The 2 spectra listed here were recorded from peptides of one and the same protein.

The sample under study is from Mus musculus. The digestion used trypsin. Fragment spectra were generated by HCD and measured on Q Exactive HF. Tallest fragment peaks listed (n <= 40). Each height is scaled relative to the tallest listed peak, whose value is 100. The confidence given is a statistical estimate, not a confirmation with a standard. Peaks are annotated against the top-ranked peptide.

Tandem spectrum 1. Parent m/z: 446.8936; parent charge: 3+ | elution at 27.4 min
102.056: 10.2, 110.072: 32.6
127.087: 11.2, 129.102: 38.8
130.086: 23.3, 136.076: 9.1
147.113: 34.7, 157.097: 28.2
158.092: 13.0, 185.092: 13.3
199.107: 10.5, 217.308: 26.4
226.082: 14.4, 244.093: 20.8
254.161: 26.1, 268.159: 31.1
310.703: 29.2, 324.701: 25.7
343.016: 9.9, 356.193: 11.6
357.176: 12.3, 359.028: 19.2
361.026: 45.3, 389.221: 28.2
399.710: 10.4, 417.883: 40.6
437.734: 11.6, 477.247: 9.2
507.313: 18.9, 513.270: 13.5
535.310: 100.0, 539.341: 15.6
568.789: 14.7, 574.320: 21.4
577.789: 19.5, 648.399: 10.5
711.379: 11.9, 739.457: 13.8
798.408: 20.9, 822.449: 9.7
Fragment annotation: 102.056 [E immonium], 110.072 [H immonium], 129.102 [y_1-H2O], 130.086 [y_1-NH3], 147.113 [y_1], 157.097 [a_2], 185.092 [b_2], 356.193 [y_6^2], 357.176 [ENI internal], 399.710 [y_7^2], 417.883 [y_11^3], 513.270 [y_9^2], 568.789 [y_10-H2O^2], 574.320 [y_5], 577.789 [y_10^2], 711.379 [y_6], 798.408 [y_7]
Top candidate: SPENISHADQLK
P(correct): 0.99

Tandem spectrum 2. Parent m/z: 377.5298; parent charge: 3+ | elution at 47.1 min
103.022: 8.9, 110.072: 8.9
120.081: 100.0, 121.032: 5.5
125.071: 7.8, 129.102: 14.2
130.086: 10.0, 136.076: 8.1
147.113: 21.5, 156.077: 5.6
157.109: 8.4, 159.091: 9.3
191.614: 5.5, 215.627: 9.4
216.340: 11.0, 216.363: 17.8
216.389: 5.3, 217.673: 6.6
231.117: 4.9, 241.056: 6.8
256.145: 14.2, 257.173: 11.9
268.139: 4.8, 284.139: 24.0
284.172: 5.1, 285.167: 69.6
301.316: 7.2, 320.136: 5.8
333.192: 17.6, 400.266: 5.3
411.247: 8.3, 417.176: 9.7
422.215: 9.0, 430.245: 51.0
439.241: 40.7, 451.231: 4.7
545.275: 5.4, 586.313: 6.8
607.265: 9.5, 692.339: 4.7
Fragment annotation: 120.081 [F immonium], 129.102 [y_1-H2O], 130.086 [y_1-NH3], 147.113 [y_1], 159.091 [W immonium], 191.614 [b_3^2], 215.627 [y_3^2], 256.145 [PW-CO internal], 257.173 [a_2], 268.139 [b_2-NH3], 284.139 [PW internal], 285.167 [b_2], 333.192 [y_2], 411.247 [a_4], 417.176 [PGFD internal], 422.215 [b_4-NH3], 430.245 [y_3], 439.241 [b_4], 545.275 [y_4], 586.313 [b_5], 692.339 [y_5]
Top candidate: RQPGFDPWK
P(correct): 0.99

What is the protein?
Cyclin-dependent kinase-like 5 (Cdkl5, Q3UTQ8).

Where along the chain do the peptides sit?
RQPGFDPWK (752-760), SPENISHADQLK (761-772).

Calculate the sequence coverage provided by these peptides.
Covered residues: 21/938 (2%).